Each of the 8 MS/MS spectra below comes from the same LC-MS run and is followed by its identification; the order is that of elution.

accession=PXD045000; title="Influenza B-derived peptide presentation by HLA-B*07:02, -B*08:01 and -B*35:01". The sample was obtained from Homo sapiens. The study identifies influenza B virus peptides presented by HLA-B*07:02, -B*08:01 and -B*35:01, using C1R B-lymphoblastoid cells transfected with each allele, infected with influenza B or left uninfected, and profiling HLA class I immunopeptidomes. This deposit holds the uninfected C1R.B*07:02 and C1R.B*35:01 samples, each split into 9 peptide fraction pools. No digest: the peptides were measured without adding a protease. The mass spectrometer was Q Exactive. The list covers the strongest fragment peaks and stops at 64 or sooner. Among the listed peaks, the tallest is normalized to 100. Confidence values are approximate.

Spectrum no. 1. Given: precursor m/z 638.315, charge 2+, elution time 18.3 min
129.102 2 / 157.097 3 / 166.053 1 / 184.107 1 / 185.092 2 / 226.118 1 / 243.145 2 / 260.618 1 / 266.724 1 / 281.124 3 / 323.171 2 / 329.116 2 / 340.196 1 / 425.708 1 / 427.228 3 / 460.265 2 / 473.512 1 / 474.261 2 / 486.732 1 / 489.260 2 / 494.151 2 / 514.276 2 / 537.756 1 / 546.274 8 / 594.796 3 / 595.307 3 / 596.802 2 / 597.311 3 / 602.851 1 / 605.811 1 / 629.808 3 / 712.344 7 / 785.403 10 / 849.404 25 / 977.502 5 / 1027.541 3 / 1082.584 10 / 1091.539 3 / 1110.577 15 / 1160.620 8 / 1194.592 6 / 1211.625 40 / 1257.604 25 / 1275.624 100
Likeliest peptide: SPNKHNRLYM[+15.9949]
Match probability: 99%
Fragment assignments:
129.102 2 (?) / 157.097 3 (a2) / 166.053 1 (y1) / 184.107 1 (?) / 185.092 2 (b2) / 226.118 1 (?) / 243.145 2 (?) / 260.618 1 (?) / 266.724 1 (?) / 281.124 3 (b3-H2O) / 323.171 2 (?) / 329.116 2 (y2) / 340.196 1 (int. PNK) / 425.708 1 (?) / 427.228 3 (b4) / 460.265 2 (?) / 473.512 1 (?) / 474.261 2 (b8^2+) / 486.732 1 (?) / 489.260 2 (?) / 494.151 2 (?) / 514.276 2 (y8-CH4SO^2+) / 537.756 1 (y8-NH3^2+) / 546.274 8 (y8^2+) / 594.796 3 (y9^2+) / 595.307 3 (?) / 596.802 2 (?) / 597.311 3 (?) / 602.851 1 (?) / 605.811 1 (?) / 629.808 3 (p-NH3^2+) / 712.344 7 (y5) / 785.403 10 (y6-CH4SO) / 849.404 25 (y6) / 977.502 5 (y7) / 1027.541 3 (y8-CH4SO) / 1082.584 10 (a9) / 1091.539 3 (y8) / 1110.577 15 (b9) / 1160.620 8 (?) / 1194.592 6 (?) / 1211.625 40 (?) / 1257.604 25 (?) / 1275.624 100 (p)

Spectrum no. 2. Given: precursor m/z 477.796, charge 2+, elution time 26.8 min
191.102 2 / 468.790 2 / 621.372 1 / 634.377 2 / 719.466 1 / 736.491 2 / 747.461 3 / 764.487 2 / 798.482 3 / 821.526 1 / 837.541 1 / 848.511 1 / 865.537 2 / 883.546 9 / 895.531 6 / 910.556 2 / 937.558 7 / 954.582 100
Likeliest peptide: RPRIAGITA
Match probability: 90%
Fragment assignments:
191.102 2 (y2) / 468.790 2 (p-H2O^2+) / 621.372 1 (?) / 634.377 2 (b6-NH3) / 719.466 1 (?) / 736.491 2 (a7) / 747.461 3 (b7-NH3) / 764.487 2 (b7) / 798.482 3 (y8) / 821.526 1 (?) / 837.541 1 (a8) / 848.511 1 (b8-NH3) / 865.537 2 (b8) / 883.546 9 (?) / 895.531 6 (?) / 910.556 2 (?) / 937.558 7 (?) / 954.582 100 (p)

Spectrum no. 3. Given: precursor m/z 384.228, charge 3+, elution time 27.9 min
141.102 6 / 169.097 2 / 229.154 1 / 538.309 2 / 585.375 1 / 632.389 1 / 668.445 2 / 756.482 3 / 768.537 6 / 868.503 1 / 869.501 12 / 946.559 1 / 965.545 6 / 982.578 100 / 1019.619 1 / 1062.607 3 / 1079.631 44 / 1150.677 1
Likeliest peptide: APPERLRQAL
Match probability: 90%
Fragment assignments:
141.102 6 (a2) / 169.097 2 (b2) / 229.154 1 (?) / 538.309 2 (?) / 585.375 1 (?) / 632.389 1 (?) / 668.445 2 (?) / 756.482 3 (y6) / 768.537 6 (?) / 868.503 1 (y7-NH3) / 869.501 12 (?) / 946.559 1 (?) / 965.545 6 (y8-NH3) / 982.578 100 (y8) / 1019.619 1 (?) / 1062.607 3 (y9-NH3) / 1079.631 44 (y9) / 1150.677 1 (?)

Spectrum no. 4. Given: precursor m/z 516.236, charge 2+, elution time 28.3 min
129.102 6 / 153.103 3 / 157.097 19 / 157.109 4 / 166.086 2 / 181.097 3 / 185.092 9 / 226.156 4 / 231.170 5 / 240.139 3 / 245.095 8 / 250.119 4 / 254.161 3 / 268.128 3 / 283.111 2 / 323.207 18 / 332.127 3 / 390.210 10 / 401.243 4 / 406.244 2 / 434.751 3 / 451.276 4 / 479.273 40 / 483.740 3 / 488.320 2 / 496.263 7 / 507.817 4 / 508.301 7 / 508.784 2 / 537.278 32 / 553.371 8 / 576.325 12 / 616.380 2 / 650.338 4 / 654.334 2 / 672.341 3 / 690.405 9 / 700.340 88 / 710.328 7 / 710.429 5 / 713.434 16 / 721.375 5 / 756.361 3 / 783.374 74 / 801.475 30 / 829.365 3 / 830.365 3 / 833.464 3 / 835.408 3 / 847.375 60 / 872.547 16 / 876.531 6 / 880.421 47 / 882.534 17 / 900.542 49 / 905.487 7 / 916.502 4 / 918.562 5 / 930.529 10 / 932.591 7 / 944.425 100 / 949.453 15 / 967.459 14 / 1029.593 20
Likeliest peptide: SPM[+15.9949]YFRSGA
Match probability: 99%
Fragment assignments:
129.102 6 (?) / 153.103 3 (?) / 157.097 19 (a2) / 157.109 4 (?) / 166.086 2 (?) / 181.097 3 (?) / 185.092 9 (b2) / 226.156 4 (?) / 231.170 5 (?) / 240.139 3 (?) / 245.095 8 (?) / 250.119 4 (?) / 254.161 3 (?) / 268.128 3 (b3-CH4SO) / 283.111 2 (?) / 323.207 18 (?) / 332.127 3 (b3) / 390.210 10 (y4) / 401.243 4 (?) / 406.244 2 (?) / 434.751 3 (?) / 451.276 4 (?) / 479.273 40 (?) / 483.740 3 (?) / 488.320 2 (?) / 496.263 7 (?) / 507.817 4 (?) / 508.301 7 (?) / 508.784 2 (?) / 537.278 32 (y5) / 553.371 8 (?) / 576.325 12 (?) / 616.380 2 (?) / 650.338 4 (?) / 654.334 2 (?) / 672.341 3 (?) / 690.405 9 (?) / 700.340 88 (y6) / 710.328 7 (?) / 710.429 5 (?) / 713.434 16 (?) / 721.375 5 (?) / 756.361 3 (?) / 783.374 74 (y7-CH4SO) / 801.475 30 (?) / 829.365 3 (y7-H2O) / 830.365 3 (?) / 833.464 3 (?) / 835.408 3 (?) / 847.375 60 (y7) / 872.547 16 (?) / 876.531 6 (?) / 880.421 47 (?) / 882.534 17 (?) / 900.542 49 (?) / 905.487 7 (?) / 916.502 4 (?) / 918.562 5 (?) / 930.529 10 (?) / 932.591 7 (?) / 944.425 100 (y8) / 949.453 15 (?) / 967.459 14 (?) / 1029.593 20 (?)

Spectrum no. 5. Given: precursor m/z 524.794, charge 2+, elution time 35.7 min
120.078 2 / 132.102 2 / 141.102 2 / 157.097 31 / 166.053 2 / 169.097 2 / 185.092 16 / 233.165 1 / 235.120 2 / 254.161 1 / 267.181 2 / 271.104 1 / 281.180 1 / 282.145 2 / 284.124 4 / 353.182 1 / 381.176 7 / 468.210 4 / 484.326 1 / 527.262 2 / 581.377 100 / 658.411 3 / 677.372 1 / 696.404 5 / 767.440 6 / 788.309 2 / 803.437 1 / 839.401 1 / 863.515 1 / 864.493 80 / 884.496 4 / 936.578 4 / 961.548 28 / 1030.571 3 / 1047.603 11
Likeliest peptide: SPPADPPRVL
Match probability: 99%
Fragment assignments:
120.078 2 (?) / 132.102 2 (y1) / 141.102 2 (int. PA-CO) / 157.097 31 (a2) / 166.053 2 (?) / 169.097 2 (int. PA) / 185.092 16 (b2) / 233.165 1 (?) / 235.120 2 (?) / 254.161 1 (int. PR) / 267.181 2 (?) / 271.104 1 (?) / 281.180 1 (?) / 282.145 2 (b3) / 284.124 4 (int. PAD) / 353.182 1 (b4) / 381.176 7 (int. PPAD) / 468.210 4 (b5) / 484.326 1 (y4) / 527.262 2 (?) / 581.377 100 (y5) / 658.411 3 (?) / 677.372 1 (?) / 696.404 5 (y6) / 767.440 6 (y7) / 788.309 2 (?) / 803.437 1 (?) / 839.401 1 (?) / 863.515 1 (?) / 864.493 80 (y8) / 884.496 4 (?) / 936.578 4 (?) / 961.548 28 (y9) / 1030.571 3 (?) / 1047.603 11 (?)

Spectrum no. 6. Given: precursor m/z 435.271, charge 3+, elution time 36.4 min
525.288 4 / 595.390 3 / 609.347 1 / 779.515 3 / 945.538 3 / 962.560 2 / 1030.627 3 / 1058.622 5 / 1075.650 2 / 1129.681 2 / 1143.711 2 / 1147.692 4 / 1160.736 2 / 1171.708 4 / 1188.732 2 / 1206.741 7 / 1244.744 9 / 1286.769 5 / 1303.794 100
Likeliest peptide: RPRDALPRLLP
Match probability: 99%
Fragment assignments:
525.288 4 (b4) / 595.390 3 (y5) / 609.347 1 (?) / 779.515 3 (y7) / 945.538 3 (b8-NH3) / 962.560 2 (b8) / 1030.627 3 (?) / 1058.622 5 (b9-NH3) / 1075.650 2 (b9) / 1129.681 2 (y10-H2O) / 1143.711 2 (?) / 1147.692 4 (y10) / 1160.736 2 (a10) / 1171.708 4 (b10-NH3) / 1188.732 2 (b10) / 1206.741 7 (?) / 1244.744 9 (?) / 1286.769 5 (?) / 1303.794 100 (p)

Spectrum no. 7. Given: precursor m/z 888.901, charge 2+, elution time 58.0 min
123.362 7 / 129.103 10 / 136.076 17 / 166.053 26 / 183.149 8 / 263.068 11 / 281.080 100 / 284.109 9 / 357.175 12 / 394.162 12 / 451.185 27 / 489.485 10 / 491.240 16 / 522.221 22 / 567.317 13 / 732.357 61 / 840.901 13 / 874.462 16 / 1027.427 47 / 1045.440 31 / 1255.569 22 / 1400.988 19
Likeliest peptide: SPGGVSESEAGSPLAGLDM[+15.9949]
Match probability: 90%
Fragment assignments:
123.362 7 (?) / 129.103 10 (?) / 136.076 17 (?) / 166.053 26 (y1) / 183.149 8 (?) / 263.068 11 (y2-H2O) / 281.080 100 (y2) / 284.109 9 (?) / 357.175 12 (int. AGLD) / 394.162 12 (y3) / 451.185 27 (y4) / 489.485 10 (?) / 491.240 16 (?) / 522.221 22 (y5) / 567.317 13 (?) / 732.357 61 (y7) / 840.901 13 (?) / 874.462 16 (?) / 1027.427 47 (b12-H2O) / 1045.440 31 (b12) / 1255.569 22 (b14) / 1400.988 19 (?)

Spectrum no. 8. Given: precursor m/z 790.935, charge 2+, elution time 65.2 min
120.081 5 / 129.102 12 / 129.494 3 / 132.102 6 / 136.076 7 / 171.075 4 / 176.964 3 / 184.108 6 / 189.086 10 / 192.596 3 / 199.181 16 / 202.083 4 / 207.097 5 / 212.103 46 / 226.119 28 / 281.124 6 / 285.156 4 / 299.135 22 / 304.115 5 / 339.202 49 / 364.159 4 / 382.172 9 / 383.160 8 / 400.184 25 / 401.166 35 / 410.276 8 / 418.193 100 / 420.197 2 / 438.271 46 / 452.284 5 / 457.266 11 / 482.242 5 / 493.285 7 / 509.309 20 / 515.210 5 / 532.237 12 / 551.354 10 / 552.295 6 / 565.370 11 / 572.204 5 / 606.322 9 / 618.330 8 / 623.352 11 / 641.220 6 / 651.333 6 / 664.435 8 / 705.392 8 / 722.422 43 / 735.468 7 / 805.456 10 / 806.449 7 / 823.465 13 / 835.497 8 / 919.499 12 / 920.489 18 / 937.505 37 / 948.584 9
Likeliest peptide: LIPQLVANVTNPNST
Match probability: 99%
Fragment assignments:
120.081 5 (?) / 129.102 12 (?) / 129.494 3 (?) / 132.102 6 (?) / 136.076 7 (?) / 171.075 4 (?) / 176.964 3 (?) / 184.108 6 (?) / 189.086 10 (y2-H2O) / 192.596 3 (?) / 199.181 16 (a2) / 202.083 4 (?) / 207.097 5 (y2) / 212.103 46 (?) / 226.119 28 (?) / 281.124 6 (int. PNS-H2O) / 285.156 4 (int. VAN) / 299.135 22 (int. PNS) / 304.115 5 (y3-NH3) / 339.202 49 (int. IPQ) / 364.159 4 (?) / 382.172 9 (?) / 383.160 8 (?) / 400.184 25 (y4-H2O) / 401.166 35 (y4-NH3) / 410.276 8 (?) / 418.193 100 (y4) / 420.197 2 (?) / 438.271 46 (int. PQLV) / 452.284 5 (b4) / 457.266 11 (?) / 482.242 5 (?) / 493.285 7 (?) / 509.309 20 (int. PQLVA) / 515.210 5 (y5-NH3) / 532.237 12 (y5) / 551.354 10 (?) / 552.295 6 (?) / 565.370 11 (b5) / 572.204 5 (?) / 606.322 9 (?) / 618.330 8 (?) / 623.352 11 (int. PQLVAN) / 641.220 6 (?) / 651.333 6 (?) / 664.435 8 (b6) / 705.392 8 (?) / 722.422 43 (?) / 735.468 7 (b7) / 805.456 10 (?) / 806.449 7 (?) / 823.465 13 (?) / 835.497 8 (?) / 919.499 12 (?) / 920.489 18 (?) / 937.505 37 (?) / 948.584 9 (b9)